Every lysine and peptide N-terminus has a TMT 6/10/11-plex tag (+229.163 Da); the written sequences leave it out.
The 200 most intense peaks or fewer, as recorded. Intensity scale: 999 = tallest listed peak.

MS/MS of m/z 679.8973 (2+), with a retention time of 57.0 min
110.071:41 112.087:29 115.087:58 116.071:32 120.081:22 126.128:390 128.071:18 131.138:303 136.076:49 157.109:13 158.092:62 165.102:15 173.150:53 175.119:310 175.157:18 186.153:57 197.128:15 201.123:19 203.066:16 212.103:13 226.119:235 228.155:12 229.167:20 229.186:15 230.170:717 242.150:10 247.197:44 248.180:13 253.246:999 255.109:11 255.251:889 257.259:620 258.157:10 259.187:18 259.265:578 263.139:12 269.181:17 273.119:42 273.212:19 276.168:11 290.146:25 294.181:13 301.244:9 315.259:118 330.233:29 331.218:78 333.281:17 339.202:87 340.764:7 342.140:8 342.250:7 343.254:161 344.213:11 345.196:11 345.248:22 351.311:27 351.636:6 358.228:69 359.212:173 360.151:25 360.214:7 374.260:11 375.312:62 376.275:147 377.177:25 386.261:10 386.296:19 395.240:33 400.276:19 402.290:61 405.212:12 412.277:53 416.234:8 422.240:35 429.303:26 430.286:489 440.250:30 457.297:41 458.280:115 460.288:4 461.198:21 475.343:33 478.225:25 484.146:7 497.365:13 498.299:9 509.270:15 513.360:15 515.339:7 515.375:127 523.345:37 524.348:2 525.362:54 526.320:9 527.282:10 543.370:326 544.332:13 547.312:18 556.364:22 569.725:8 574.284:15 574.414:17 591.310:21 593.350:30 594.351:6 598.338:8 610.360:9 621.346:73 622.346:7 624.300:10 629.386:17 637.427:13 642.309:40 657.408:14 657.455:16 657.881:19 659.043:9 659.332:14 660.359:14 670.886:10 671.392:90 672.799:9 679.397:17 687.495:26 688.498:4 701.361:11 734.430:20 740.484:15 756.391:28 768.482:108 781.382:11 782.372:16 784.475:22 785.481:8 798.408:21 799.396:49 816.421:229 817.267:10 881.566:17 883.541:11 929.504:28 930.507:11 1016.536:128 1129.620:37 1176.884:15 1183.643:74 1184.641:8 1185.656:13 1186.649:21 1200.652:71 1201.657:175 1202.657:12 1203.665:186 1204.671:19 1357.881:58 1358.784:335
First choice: LSIPQLTSDR [0.99]
Modified residues: only the fixed ones; Formula: C56[13C]4H104N15[15N]O19; Theoretical neutral mass: 1357.7768 Da; Precursor mass error: +2.4 ppm; Backbone bonds with an ion: 8 of 9; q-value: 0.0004; Species: Pisum sativum; Precursor neutral mass: 1357.780 Da
Fragment matches:
- intact tag, 230.170
- b2, 430.286
- tag reporter, 126.128
- p, 1358.784
- b3, 543.370
- y1, 175.119
- tag reporter, 131.138
- y7, 816.421
- b1, 343.254
- y9, 1016.536
- a3, 515.375
- a1, 315.259
- b5, 768.482
- IPQ internal, 339.202
- y1-NH3, 158.092
- a2, 402.290
- b3-H2O, 525.362
- b2-H2O, 412.277
- y7-NH3, 799.396
- y2-NH3, 273.119
- PQLTSD internal, 642.309
- PQLT internal, 440.250
- immonium R-NH3, 112.087
- y8, 929.504
- y4, 478.225
- y3-NH3, 360.151
- y3, 377.177
- y2, 290.146
- y5, 591.310
- y4-NH3, 461.198
- y7-H2O, 798.408
- b6, 881.566
- y5-NH3, 574.284
- a5, 740.484
- y1-H2O, 157.109
- y6-H2O, 701.361
- y8 13C, 930.507
- PQLTS internal, 527.282
- p-H2O++, 670.886

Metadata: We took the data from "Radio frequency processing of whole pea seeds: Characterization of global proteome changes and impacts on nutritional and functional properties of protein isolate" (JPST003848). Sampled organism(s): Lathyrus oleraceus subsp. oleraceus. The protease used was trypsin. Measured on Q Exactive.